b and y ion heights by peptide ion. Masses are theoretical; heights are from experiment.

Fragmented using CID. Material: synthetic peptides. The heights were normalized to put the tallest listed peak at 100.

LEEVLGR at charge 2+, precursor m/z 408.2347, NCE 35
```
175.119  1 y1
222.650  1 y4++
232.140  11 y2
243.134  51 b2
287.171  1 y5++
345.224  16 y3
351.693  1 y6++
372.177  11 b3
444.293  18 y4
471.245  8 b4
573.336  100 y5
584.329  5 b5
641.350  1 b6
702.378  7 y6
```

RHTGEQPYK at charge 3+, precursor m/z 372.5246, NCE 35
```
147.113  4 y1
147.587  1 b2++
198.111  2 b3++
204.118  2 y3++
268.147  1 y4++
291.143  5 b5++
294.167  41 b2
310.176  3 y2
332.669  2 y5++
355.172  61 b6++
361.179  100 y6++
395.215  2 b3
407.229  4 y3
411.703  1 y7++
452.236  4 b4
480.233  2 y8++
535.287  1 y4
581.279  1 b5
664.330  1 y5
709.338  1 b6
721.352  1 y6
806.390  1 b7
822.399  1 y7
```

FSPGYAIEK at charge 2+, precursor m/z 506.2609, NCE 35
```
147.113  1 y1
235.108  11 b2
276.155  1 y2
312.174  1 y5++
332.160  1 b3
389.182  100 b4
389.211  100 y7++
389.239  100 y3
432.727  2 y8++
460.277  1 y4
552.245  1 b5
623.282  1 b6
623.340  1 y5
680.361  2 y6
736.366  1 b7
777.414  37 y7
864.446  1 y8
865.409  1 b8
```

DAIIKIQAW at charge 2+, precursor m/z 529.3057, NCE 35
```
187.071  16 b2
205.097  72 y1
271.171  1 b5++
276.134  37 y2
300.155  49 b3
323.190  1 y5++
391.742  1 b7++
404.193  10 y3
413.239  35 b4
427.261  12 b8++
436.274  52 y7++
471.792  6 y8++
517.277  14 y4
541.334  7 b5
645.372  46 y5
654.419  10 b6
758.456  100 y6
782.477  47 b7
853.514  88 b8
871.540  16 y7
942.577  1 y8
```

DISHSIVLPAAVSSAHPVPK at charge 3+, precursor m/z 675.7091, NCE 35
```
227.108  2 b4++
229.118  1 b2
244.166  22 y2
289.176  1 y5++
316.150  3 b3
327.166  1 b6++
343.234  3 y3
368.211  4 y7++
411.727  9 y8++
433.243  5 b8++
440.287  30 y4
453.209  8 b4
461.261  12 y9++
481.769  20 b9++
496.780  22 y10++
517.287  25 b10++
532.298  3 y11++
540.241  16 b5
552.806  33 b11++
577.346  21 y5
580.825  38 y12++
602.340  21 b12++
637.367  41 y13++
645.856  11 b13++
648.383  32 y6
653.325  16 b6
686.901  20 y14++
689.372  3 b14++
735.415  34 y7
743.443  25 y15++
752.394  26 b7
786.959  60 y16++
793.420  46 b16++
822.447  79 y8
855.489  14 y17++
865.478  62 b8
891.481  100 b18++
899.005  36 y18++
921.515  30 y9
940.007  8 b19++
955.547  1 y19++
962.531  3 b9
992.552  14 y10
1033.568  9 b10
1063.589  6 y11
1104.605  27 b11
1160.642  14 y12
1203.673  5 b12
1273.726  2 y13
1290.705  1 b13
1372.795  1 y14
1377.737  1 b14
1448.774  1 b15
```

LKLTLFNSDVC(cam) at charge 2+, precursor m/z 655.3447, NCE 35
```
242.186  15 b2
278.117  10 y2
285.205  1 b5++
355.270  6 b3
393.144  4 y3
456.318  20 b4
459.276  2 b8++
480.176  11 y4
566.324  14 b10++
569.402  44 b5
594.219  29 y5
598.803  15 y10++
716.471  35 b6
741.287  68 y6
830.513  17 b7
854.371  32 y7
917.545  16 b8
955.419  10 y8
1032.572  25 b9
1068.503  23 y9
1131.641  100 b10
1196.598  2 y10
```

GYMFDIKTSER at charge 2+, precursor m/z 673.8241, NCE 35
```
221.092  7 b2
304.162  2 y2
310.672  1 y5++
352.133  17 b3
367.214  10 y6++
391.194  16 y3
424.727  8 y7++
428.207  1 b7++
478.731  1 b8++
492.241  70 y4
498.261  37 y8++
499.201  22 b4
522.247  1 b9++
563.782  100 y9++
614.228  15 b5
620.336  89 y5
645.313  35 y10++
727.312  23 b6
733.420  71 y6
848.447  79 y7
855.407  2 b7
956.455  9 b8
995.516  63 y8
1043.487  2 b9
1126.556  18 y9
1172.529  8 b10
```

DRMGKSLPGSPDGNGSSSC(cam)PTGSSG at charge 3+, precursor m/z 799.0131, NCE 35
```
250.103  1 y3
272.135  2 b2
307.125  1 y4
338.166  1 b6++
394.708  11 b7++
403.176  2 b3
408.173  1 y5
443.234  2 b8++
460.197  1 b4
471.745  3 b9++
505.225  29 y6
515.261  17 b10++
563.787  2 b11++
588.292  5 b5
621.301  12 b12++
649.812  3 b13++
665.256  9 y7
675.324  3 b6
706.833  12 b14++
735.344  10 b15++
778.860  11 b16++
788.408  7 b7
822.376  8 b17++
839.320  5 y9
865.892  18 b18++
885.461  1 b8
926.352  3 y10
942.483  34 b9
945.907  100 b19++
968.421  1 y21++
983.373  3 y11
994.433  2 b20++
1029.515  1 b10
1044.957  41 b21++
1062.452  2 y23++
1073.468  34 b22++
1097.416  1 y12
1116.984  35 b23++
1126.567  1 b11
1140.503  1 y24++
1154.438  7 y13
1160.500  1 b24++
1241.594  1 b12
1269.465  1 y14
1298.616  1 b13
1366.518  5 y15
1412.659  1 b14
1453.550  1 y16
1510.571  1 y17
1607.624  6 y18
1720.708  1 y19
```

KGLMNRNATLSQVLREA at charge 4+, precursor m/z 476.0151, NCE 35
```
150.108  1 b3++
186.124  1 b2
188.103  1 y3++
219.098  1 y2
234.136  1 b6+++
244.645  5 y4++
272.150  1 b7+++
294.179  6 y5++
295.829  1 b8+++
299.208  1 b3
329.512  1 b9+++
350.700  1 b6++
358.208  6 y6++
367.206  1 b10+++
375.199  10 y3
396.217  6 b11+++
401.725  3 y7++
407.721  1 b7++
430.248  2 b4
443.240  2 b8++
453.256  1 y12+++
458.267  5 y8++
471.926  1 b13+++
488.283  55 y4
491.271  1 y13+++
493.764  6 b9++
509.621  2 b14+++
534.951  1 y14+++
544.291  1 b5
544.309  1 y10++
550.306  32 b10++
561.654  8 b15+++
587.351  29 y5
591.653  1 y16+++
593.822  20 b11++
601.330  1 y11++
604.668  16 b16+++
657.851  100 b12++
679.381  1 y12++
700.392  1 b6
707.385  18 b13++
715.410  2 y6
736.402  1 y13++
802.442  1 y7
814.435  1 b7
915.526  1 y8
1186.636  1 b11
```

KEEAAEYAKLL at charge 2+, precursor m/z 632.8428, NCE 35
```
245.186  10 y2
258.145  2 b2
265.134  1 b5++
368.716  2 y6++
373.281  9 y3
387.187  3 b3
411.187  1 b7++
444.318  5 y4
458.225  4 b4
504.274  1 y9++
510.753  5 b9++
529.262  7 b5
567.295  100 b10++
568.795  5 y10++
607.381  8 y5
658.304  7 b6
736.424  5 y6
807.461  3 y7
821.368  9 b7
878.498  3 y8
892.405  42 b8
1007.541  6 y9
1020.500  37 b9
1133.584  1 b10
1136.583  11 y10
```

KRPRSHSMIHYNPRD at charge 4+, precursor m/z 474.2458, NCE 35
```
134.045  1 y1
180.124  1 b4+++
194.103  1 y3++
209.135  1 b5+++
251.124  1 y4++
269.682  1 b4++
283.832  1 b7+++
285.203  2 b2
290.146  1 y2
305.487  1 y7+++
327.512  1 b8+++
332.656  5 y5++
349.168  1 y8+++
365.206  2 b9+++
378.178  1 y9+++
381.728  1 b6++
387.199  39 y3
401.186  9 y6++
410.893  39 b10+++
425.244  3 b7++
452.875  14 y11+++
457.728  4 y7++
490.764  21 b8++
501.242  35 y4
503.261  34 b12+++
523.248  2 y8++
535.612  2 b13+++
537.260  8 y13+++
538.357  5 b4
547.306  68 b9++
566.764  1 y9++
587.646  4 b14+++
615.835  100 b10++
625.389  1 b5
635.293  2 y10++
664.305  58 y5
678.809  2 y11++
697.367  2 b11++
762.448  1 b6
801.364  3 y6
805.386  1 y13++
849.480  1 b7
914.448  1 y7
980.521  1 b8
1045.488  1 y8
1093.605  1 b9
1132.520  1 y9
```

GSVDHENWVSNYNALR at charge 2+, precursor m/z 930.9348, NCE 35
```
288.203  2 y2
359.156  4 b4
359.240  4 y3
463.194  1 b8++
473.283  10 y4
496.215  12 b5
556.244  1 b10++
613.265  1 b11++
625.258  25 b6
636.346  13 y5
683.331  2 y11++
739.301  19 b7
750.389  20 y6
751.818  44 b13++
751.860  44 y12++
809.374  22 y13++
837.421  100 y7
843.879  1 b15++
858.908  7 y14++
902.424  3 y15++
925.380  1 b8
936.490  38 y8
1024.448  41 b9
1111.480  7 b10
1122.569  39 y9
1225.523  6 b11
1236.612  61 y10
1365.655  34 y11
1388.587  8 b12
1502.630  9 b13
1502.714  9 y12
1573.667  4 b14
1617.740  2 y13
1686.751  9 b15
1716.809  1 y14
```

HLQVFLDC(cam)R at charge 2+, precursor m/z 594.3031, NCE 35
```
175.119  1 y1
239.642  1 b4++
251.150  39 b2
282.134  1 y4++
313.176  1 b5++
335.150  100 y2
355.668  1 y5++
369.719  1 b6++
379.209  7 b3
405.202  1 y6++
427.232  1 b7++
450.177  8 y3
469.232  1 y7++
478.277  15 b4
507.247  1 b8++
563.261  7 y4
625.346  6 b5
710.329  30 y5
738.430  6 b6
809.397  34 y6
853.457  81 b7
937.456  80 y7
1013.487  1 b8
1050.540  17 y8
```